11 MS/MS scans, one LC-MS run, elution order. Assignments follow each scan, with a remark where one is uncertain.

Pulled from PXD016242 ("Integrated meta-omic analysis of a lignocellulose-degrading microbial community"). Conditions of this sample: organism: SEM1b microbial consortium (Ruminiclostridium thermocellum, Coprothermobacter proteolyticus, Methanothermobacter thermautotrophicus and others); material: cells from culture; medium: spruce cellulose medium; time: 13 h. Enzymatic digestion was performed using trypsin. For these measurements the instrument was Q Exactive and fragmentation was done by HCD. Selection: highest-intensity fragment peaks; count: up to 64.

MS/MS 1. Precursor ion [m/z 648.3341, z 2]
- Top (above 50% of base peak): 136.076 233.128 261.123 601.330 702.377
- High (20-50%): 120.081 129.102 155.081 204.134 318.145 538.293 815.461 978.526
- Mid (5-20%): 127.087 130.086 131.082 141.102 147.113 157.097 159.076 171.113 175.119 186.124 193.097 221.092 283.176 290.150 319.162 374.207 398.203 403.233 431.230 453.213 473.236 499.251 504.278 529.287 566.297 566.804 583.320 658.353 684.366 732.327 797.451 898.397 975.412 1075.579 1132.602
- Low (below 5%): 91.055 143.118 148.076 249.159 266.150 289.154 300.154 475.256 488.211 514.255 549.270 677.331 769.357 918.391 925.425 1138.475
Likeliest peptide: YGPYLTPK(+57.02)DGK [fair]
Labelled peaks:
int. GP-CO	127.087
y1-H2O	129.102
y1-NH3	130.086
Y immonium	136.076
y1	147.113
int. GP	155.081
y2-H2O	186.124
a2	193.097
y2	204.134
b2	221.092
int. PY-CO	233.128
int. PY	261.123
int. PK(+57.02)	283.176
a3	290.150
b3	318.145
y3	319.162
int. PYL	374.207
int. PK(+57.02)D	398.203
int. GPYL	431.230
int. PYLT	475.256
int. TPK(+57.02)D	499.251
y4	504.278
y9-H2O^2	529.287
y9^2	538.293
y10^2	566.804
y5-H2O	583.320
y5	601.330
b6-H2O	677.331
y6-H2O	684.366
y6	702.377
y7-H2O	797.451
y7	815.461
y8	978.526
y9	1075.579
y10	1132.602

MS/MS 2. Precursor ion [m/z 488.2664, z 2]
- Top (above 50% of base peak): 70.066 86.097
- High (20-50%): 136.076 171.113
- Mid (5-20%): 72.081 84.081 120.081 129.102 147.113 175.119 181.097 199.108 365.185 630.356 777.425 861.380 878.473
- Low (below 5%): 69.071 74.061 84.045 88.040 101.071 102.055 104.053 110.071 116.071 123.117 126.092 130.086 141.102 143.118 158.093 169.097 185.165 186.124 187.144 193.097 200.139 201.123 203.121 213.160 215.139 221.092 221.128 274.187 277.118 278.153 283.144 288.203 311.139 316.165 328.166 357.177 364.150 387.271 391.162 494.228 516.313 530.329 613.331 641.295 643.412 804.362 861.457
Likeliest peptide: PTFNQ(+0.98)LVR [firm]
Intensity explained: 69%
Bond coverage: 7 of 7
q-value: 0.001
Residues whose order the peaks leave open: none
Labelled peaks:
P immonium	70.066
V immonium	72.081
T immonium	74.061
L/I immonium	86.097
F immonium	120.081
y1-NH3	158.093
a2	171.113
y1	175.119
b2-H2O	181.097
int. LV-CO	185.165
b2	199.108
int. LV	213.160
y2	274.187
b3-H2O	328.166
int. NQ(+0.98)L	357.177
y3	387.271
int. FNQ(+0.98)	391.162
y4	516.313
y5-NH3	613.331
y5	630.356
y6	777.425
y7	878.473

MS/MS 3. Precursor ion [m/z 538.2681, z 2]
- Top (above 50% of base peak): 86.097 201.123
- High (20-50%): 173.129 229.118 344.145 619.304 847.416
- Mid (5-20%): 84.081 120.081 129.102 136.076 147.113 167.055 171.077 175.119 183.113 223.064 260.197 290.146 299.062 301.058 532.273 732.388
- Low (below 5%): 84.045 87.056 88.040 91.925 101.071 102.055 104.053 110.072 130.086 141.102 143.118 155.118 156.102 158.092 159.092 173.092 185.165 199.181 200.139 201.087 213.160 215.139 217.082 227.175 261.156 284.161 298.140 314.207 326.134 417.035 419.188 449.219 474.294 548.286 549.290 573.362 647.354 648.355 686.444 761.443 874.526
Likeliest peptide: DLDISVE(+14.02)DR [fair]
Labelled peaks:
L/I immonium	86.097
a1	88.040
y1-NH3	158.092
y1	175.119
a2	201.123
b2	229.118
y2	290.146
b3-H2O	326.134
b3	344.145
y4	532.273
y5	619.304
y6	732.388
y7	847.416

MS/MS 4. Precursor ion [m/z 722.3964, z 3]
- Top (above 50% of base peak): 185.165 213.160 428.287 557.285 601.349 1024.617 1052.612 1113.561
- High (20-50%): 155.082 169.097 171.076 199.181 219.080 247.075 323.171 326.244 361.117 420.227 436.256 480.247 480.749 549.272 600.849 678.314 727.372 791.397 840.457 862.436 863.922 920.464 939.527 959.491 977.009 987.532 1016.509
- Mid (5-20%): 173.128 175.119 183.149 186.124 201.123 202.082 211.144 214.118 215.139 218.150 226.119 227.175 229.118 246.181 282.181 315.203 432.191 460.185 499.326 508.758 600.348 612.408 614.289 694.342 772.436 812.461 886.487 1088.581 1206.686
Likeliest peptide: VIIIGDRDGIPGPAIEEC(+71.04)VK [fair]
Labelled peaks:
int. PG	155.082
int. PA	169.097
int. IP-CO	183.149
a2	185.165
int. II-CO	199.181
int. IP	211.144
b2	213.160
int. GPA	226.119
int. II	227.175
y2	246.181
int. PAI	282.181
int. PGPA	323.171
b3	326.244
y3	420.227
int. PGPAI	436.256
y8^2	480.247
y8^2+i	480.749
y9^2	508.758
y4	549.272
y10^2	557.285
y5	678.314
y6	791.397
y7	862.436
y16^2	863.922
y17^2	920.464
b9	939.527
y8	959.491
y18^2	977.009
y9	1016.509
a10	1024.617
b10	1052.612
y10	1113.561
b12	1206.686

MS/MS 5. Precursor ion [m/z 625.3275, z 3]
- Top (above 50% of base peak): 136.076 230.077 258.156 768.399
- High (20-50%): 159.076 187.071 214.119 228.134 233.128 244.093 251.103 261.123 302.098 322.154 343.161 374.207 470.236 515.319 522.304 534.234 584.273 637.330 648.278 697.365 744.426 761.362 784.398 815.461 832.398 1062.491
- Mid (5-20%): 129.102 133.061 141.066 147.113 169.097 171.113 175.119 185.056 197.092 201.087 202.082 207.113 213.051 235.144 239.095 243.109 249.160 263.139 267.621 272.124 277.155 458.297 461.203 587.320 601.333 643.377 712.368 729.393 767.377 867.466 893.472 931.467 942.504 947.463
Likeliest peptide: VNPYLLNQVALNPDM(+15.99)R with an M+1 precursor [firm]
Intensity explained: 42%
Bond coverage: 9 of 15
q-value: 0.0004
Taxon: Coprothermobacter proteolyticus
Residues whose order the peaks leave open: V1-N2, P3-L5, L6-Q8, P13-D14
Labelled peaks:
Y immonium	136.076
y1	175.119
b2-NH3	197.092
b2	214.119
y2-CH4SO	258.156
y4^2	267.621
y2	322.154
int. PYL	374.207
y4-CH4SO	470.236
y4	534.234
b5	587.320
int. PYLLN	601.333
y5	648.278
y6-CH4SO	697.365
int. PYLLNQ	729.393
y6	761.362
y7-CH4SO	768.399
y7	832.398
y8-CH4SO	867.466
y8	931.467
b8	942.504

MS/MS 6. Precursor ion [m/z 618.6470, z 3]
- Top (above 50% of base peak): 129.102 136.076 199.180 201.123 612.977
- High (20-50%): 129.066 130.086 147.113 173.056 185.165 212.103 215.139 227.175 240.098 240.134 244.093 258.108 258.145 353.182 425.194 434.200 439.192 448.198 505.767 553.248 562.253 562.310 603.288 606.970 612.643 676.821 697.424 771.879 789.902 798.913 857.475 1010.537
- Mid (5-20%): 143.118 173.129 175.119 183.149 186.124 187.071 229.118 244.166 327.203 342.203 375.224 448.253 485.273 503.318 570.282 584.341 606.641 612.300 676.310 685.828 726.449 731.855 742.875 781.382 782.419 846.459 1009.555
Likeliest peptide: EQLIFPEIDIDKVEK plus a calcium ion in place of two protons (+37.947 Da), site not determined [good]
Taxon: Thermoclostridium stercorarium
Labelled peaks:
y1-H2O	129.102
y1-NH3	130.086
y1	147.113
b2-H2O	240.098
b2	258.108
y2-H2O	258.145
int. IDI	342.203
b3-H2O	353.182
y3	375.224
y4	503.318
y10-H2O^2	603.288
y10^2	612.300
prec-H2O^3	612.643
prec-H2O^3+i	612.977
y11-H2O^2	676.821
y11^2	685.828
b13-NH3^2	781.382
y13^2	798.913
y7	846.459

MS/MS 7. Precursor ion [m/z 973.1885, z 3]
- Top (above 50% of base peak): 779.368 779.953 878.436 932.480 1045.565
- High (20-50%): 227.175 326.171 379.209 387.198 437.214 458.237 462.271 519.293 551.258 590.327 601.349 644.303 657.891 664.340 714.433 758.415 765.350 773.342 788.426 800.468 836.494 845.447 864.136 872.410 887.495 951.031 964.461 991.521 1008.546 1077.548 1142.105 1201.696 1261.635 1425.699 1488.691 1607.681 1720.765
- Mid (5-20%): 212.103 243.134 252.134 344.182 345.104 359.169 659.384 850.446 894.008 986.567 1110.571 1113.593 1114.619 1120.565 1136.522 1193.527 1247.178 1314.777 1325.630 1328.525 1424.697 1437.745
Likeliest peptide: ATPGPPLGPAIGPLGIN(+0.98)MM(+15.99)QVVEEINRK with an M+1 precursor [fair]
Labelled peaks:
b3-H2O	252.134
y5	659.384
b9	788.426
y7	887.495
y8	986.567
y20^2	1113.593
y9	1114.619
y21^2	1142.105
y23^2	1247.178
y10	1261.635

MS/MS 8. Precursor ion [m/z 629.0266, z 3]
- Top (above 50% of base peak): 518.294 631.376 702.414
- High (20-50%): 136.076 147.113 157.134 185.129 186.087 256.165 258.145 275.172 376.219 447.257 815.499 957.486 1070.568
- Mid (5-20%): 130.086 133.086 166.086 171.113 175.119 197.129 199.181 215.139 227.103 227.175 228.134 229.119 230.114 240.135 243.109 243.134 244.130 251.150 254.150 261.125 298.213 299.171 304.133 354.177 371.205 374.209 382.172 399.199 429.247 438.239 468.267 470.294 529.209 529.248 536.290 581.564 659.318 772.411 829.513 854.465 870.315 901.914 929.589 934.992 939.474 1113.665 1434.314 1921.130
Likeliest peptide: GGQGVM(+15.99)LLGQILALAATQK [firm]
Intensity explained: 77%
Bond coverage: 13 of 18
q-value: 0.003
Taxon: Coprothermobacter proteolyticus
Residues whose order the peaks leave open: G1-Q3, G4-V5, M6-L7, G9-Q10
Labelled peaks:
y1-NH3	130.086
y1	147.113
int. LA-CO	157.134
int. LG	171.113
int. LA	185.129
int. GQ	186.087
int. LL-CO	199.181
int. LL	227.175
int. TQ	230.114
b3	243.109
int. AAT	244.130
int. ALA	256.165
y2-NH3	258.145
int. M(+15.99)L	261.125
y2	275.172
int. ILA	298.213
int. LGQ	299.171
int. GVM(+15.99)	304.133
a5	371.205
int. M(+15.99)LL	374.209
y3	376.219
b5-NH3	382.172
b5	399.199
y4-H2O	429.247
y4	447.257
y5	518.294
b6-NH3	529.209
y6	631.376
b7	659.318
y7	702.414
y8	815.499
b10-H2O	939.474
b10	957.486
b11	1070.568
y11	1113.665

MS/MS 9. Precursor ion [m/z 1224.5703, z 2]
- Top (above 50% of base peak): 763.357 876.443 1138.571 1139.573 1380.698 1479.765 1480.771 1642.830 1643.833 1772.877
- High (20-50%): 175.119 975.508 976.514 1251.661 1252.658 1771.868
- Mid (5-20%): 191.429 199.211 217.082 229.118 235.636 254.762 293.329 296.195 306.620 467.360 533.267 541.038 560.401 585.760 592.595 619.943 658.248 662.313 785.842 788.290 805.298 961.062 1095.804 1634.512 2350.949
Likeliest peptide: GTTDDWEYVELYVITESGVDR with an M+1 precursor [firm]
Intensity explained: 86%
Bond coverage: 12 of 20
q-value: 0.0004
Taxon: Acetivibrio thermocellus
Residues whose order the peaks leave open: G1-W6, S17-D20
Labelled peaks:
y1	175.119
int. TD	217.082
int. VE	229.118
y5	533.267
b6-H2O	658.248
y6	662.313
y7	763.357
b7	805.298
y8	876.443
y9	975.508
y9+i	976.514
y10	1138.571
y10+i	1139.573
y11	1251.661
y11+i	1252.658
y12	1380.698
y13	1479.765
y13+i	1480.771
y14	1642.830
y14+i	1643.833
y15	1771.868
y15+i	1772.877

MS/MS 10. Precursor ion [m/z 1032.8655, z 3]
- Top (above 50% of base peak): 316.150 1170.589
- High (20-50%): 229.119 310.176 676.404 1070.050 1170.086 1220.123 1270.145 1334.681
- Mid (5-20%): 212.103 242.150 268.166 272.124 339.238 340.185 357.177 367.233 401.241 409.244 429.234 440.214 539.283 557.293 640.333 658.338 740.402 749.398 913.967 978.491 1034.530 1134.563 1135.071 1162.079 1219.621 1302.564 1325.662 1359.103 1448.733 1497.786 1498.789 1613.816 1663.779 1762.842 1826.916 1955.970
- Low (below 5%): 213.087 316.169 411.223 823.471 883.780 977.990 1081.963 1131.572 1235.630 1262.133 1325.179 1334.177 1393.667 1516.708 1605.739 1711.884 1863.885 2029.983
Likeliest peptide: SIDLQTVAEALENVDFNREQFPGLVYK with an M+1 precursor [firm]
Intensity explained: 78%
Bond coverage: 15 of 26
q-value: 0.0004
Taxon: Methanothermobacter thermautotrophicus
Residues whose order the peaks leave open: S1-D3, E12-N13, V14-D15, F16-Q20, P22-L24, Y26-K27
Labelled peaks:
int. ID	229.119
int. LQ	242.150
int. PGL	268.166
int. AEA	272.124
y2	310.176
b3	316.150
int. DLQ	357.177
int. PGLV	367.233
a4	401.241
y3	409.244
b4-H2O	411.223
b4	429.234
b5-H2O	539.283
b5	557.293
b6-H2O	640.333
b6	658.338
y6	676.404
y12^2	749.398
y7	823.471
y16^2	977.990
y16^2+i	978.491
y17^2	1034.530
y18^2	1070.050
y19^2	1134.563
y19^2+i	1135.071
y20^2	1170.086
y20^2+i	1170.589
y21^2	1219.621
y21^2+i	1220.123
y22^2	1270.145
y23-H2O^2	1325.179
y23-NH3^2	1325.662
y23^2	1334.177
y23^2+i	1334.681
y12	1497.786
y12+i	1498.789
y14	1711.884

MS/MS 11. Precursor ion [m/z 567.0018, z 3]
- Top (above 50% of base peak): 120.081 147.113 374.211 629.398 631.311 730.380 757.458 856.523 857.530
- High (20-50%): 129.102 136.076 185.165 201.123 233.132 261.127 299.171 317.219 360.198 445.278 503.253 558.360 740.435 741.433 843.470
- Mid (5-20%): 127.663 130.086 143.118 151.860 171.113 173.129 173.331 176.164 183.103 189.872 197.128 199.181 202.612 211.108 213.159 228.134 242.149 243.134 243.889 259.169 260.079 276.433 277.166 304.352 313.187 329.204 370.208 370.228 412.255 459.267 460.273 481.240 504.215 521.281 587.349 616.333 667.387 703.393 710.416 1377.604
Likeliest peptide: M(+15.99)LVE(+14.02)QVIVQAIQGLK [good]
Intensity explained: 61%
Bond coverage: 12 of 14
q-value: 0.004
Taxon: Coprothermobacter proteolyticus
Residues whose order the peaks leave open: M1-L2, G13-L14
Labelled peaks:
y1-H2O	129.102
y1-NH3	130.086
int. GL-CO	143.118
y1	147.113
int. GL	171.113
int. LV-CO	185.165
b2-CH4SO	197.128
int. LV	213.159
int. QV	228.134
a2	233.132
int. IQ	242.149
int. VE(+14.02)	243.134
b2	261.127
int. VQA	299.171
int. QAI	313.187
y3	317.219
b3	360.198
int. AIQG	370.208
int. IVQA	412.255
y4	445.278
b4	503.253
y5	558.360
y6	629.398
b5	631.311
b6	730.380
y7-NH3	740.435
y7	757.458
b7	843.470
y8	856.523